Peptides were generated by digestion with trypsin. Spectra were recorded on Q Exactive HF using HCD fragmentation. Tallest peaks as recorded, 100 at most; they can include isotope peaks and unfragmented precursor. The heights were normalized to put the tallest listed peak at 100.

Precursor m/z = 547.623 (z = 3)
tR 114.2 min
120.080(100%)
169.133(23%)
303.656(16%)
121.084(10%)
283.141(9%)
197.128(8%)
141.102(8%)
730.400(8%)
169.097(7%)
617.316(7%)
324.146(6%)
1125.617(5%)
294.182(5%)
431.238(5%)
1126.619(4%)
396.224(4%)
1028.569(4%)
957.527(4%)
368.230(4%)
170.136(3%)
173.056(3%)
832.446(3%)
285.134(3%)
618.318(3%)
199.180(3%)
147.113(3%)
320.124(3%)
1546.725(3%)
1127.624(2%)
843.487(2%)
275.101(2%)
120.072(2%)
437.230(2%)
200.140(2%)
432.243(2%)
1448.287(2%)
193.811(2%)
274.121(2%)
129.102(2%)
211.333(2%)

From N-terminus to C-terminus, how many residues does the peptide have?
Peptide length = 14 residues.

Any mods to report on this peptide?
No, none to report.

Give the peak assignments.
120.08 imm(F) | 121.08 imm(F) iso1 | 129.10 y1-H2O | 141.10 internal PA-CO | 147.11 y1 | 169.10 internal PA | 169.13 internal PV-CO | 170.14 internal PV-CO iso1 | 173.06 b2 | 197.13 internal PV | 283.14 internal PAN | 285.13 internal HF | 294.18 y2 | 320.12 b3 | 324.15 internal WH | 396.22 internal PANI | 431.24 y3 | 432.24 y3 iso1 | 437.23 internal IWH | 617.32 y4 | 618.32 y4 iso1 | 730.40 y5 | 843.49 y6 | 957.53 y7 | 1028.57 y8 | 1125.62 y9 | 1126.62 y9 iso1 | 1127.62 y9 iso2

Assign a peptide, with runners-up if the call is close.
DGFPVPANIIWHFK
How sure: 0.99

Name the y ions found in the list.
y1, y2, y3, y4, y5, y6, y7, y8 and y9.

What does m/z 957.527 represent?
The identity of the m/z 957.527 peak is y7: the last 7 residues (NIIWHFK), charge 1+.